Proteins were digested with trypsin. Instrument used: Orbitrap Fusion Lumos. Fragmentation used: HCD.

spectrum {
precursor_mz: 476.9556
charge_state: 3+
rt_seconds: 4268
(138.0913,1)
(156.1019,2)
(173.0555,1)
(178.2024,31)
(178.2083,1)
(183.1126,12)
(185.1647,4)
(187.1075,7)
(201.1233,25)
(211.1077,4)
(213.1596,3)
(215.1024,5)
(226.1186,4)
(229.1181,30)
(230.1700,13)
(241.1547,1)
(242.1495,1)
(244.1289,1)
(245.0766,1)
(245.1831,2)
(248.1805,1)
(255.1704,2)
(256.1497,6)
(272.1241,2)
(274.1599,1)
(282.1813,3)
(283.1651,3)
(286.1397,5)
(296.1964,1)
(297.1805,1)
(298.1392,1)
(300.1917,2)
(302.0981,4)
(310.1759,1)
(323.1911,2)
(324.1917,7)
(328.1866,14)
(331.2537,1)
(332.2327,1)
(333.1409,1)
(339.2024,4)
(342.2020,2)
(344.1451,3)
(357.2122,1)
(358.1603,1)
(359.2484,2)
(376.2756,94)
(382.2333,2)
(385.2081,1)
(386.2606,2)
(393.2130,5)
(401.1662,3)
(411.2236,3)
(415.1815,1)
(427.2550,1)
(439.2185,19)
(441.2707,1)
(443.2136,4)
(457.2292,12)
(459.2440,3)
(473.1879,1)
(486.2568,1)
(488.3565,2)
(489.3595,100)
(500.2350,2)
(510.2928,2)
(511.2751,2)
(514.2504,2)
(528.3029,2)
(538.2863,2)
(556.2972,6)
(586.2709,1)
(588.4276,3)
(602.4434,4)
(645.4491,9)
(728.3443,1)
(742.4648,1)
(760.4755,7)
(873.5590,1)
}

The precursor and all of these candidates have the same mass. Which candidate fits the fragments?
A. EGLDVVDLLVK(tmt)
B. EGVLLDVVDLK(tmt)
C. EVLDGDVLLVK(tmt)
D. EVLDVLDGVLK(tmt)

The answer is EVLDVLDGVLK(tmt), option D. Matched b and y ions per candidate: 5 for A, 4 for B, 7 for C and 11 for D.

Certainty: 99%
Annotated peaks: 489.3595 = y2, 376.2756 = y1, 229.1181 = b2, 201.1233 = a2, 439.2185 = b4-H2O, 328.1866 = internal VLD, 230.1700 = tag ion, 457.2292 = b4, 645.4491 = y4, 324.1917 = b3-H2O, 187.1075 = internal DV-CO, 760.4755 = y5, 556.2972 = b5, 215.1024 = internal DV, 286.1397 = internal LDG, 443.2136 = internal DVLD, 211.1077 = b2-H2O, 185.1647 = internal VL-CO, 588.4276 = y3, 213.1596 = internal VL, 528.3029 = a5, 538.2863 = b5-H2O, 342.2020 = b3, 272.1241 = internal DGV, 245.1831 = y2²⁺, 359.2484 = y1-NH3, 385.2081 = internal VLDG, 873.5590 = y6, 173.0555 = internal DG, 441.2707 = internal LDVL, 427.2550 = internal VLDV, 742.4648 = y5-H2O